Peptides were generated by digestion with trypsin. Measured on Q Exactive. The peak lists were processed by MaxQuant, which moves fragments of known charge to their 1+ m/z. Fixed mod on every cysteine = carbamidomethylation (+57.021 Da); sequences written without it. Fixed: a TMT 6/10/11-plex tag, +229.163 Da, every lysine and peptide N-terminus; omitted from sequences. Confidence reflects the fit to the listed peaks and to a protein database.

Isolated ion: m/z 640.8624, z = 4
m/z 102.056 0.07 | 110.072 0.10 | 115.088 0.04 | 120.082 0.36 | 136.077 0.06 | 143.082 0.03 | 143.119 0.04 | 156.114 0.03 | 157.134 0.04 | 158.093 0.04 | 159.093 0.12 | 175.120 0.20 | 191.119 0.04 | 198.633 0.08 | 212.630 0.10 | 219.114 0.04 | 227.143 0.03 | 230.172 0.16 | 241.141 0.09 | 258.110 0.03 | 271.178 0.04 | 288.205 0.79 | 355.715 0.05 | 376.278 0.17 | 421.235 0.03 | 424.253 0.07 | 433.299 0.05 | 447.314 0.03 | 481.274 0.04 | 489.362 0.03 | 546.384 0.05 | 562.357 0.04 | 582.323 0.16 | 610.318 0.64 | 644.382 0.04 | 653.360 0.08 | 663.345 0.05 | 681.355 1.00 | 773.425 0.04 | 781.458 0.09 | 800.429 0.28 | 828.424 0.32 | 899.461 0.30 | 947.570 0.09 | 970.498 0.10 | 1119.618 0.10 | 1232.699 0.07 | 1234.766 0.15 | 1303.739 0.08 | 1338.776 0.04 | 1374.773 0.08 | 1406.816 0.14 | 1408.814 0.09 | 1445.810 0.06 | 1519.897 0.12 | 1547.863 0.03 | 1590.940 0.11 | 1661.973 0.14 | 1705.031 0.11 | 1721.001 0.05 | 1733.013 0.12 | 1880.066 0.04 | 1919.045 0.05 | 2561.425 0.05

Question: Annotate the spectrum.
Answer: 681.355 = b5, 288.205 = y2, 610.318 = b4, 120.082 = immonium F, 828.424 = b6, 899.461 = b7, 800.429 = a6, 175.120 = y1, 230.172 = cleaved tag, 582.323 = a4, 1234.766 = y11, 1661.973 = y16, 1406.816 = y13, 1519.897 = y14, 1733.013 = y17, 1590.940 = y15, 212.630 = b2^2, 110.072 = immonium H, 970.498 = b8, 781.458 = y7, 241.141 = b3^2, 653.360 = a5, 424.253 = b2, 102.056 = immonium E, 663.345 = b5-H2O, 481.274 = b3, 219.114 = internal-AF, 158.093 = y1-NH3, 271.178 = y2-NH3, 191.119 = internal-AF-CO, 115.088 = internal-AA-CO, 143.082 = internal-AA, 258.110 = internal-GEA

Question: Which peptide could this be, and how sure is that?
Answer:
  GHGEAFAAALGDALLRPAPLDLR (prob. 99%)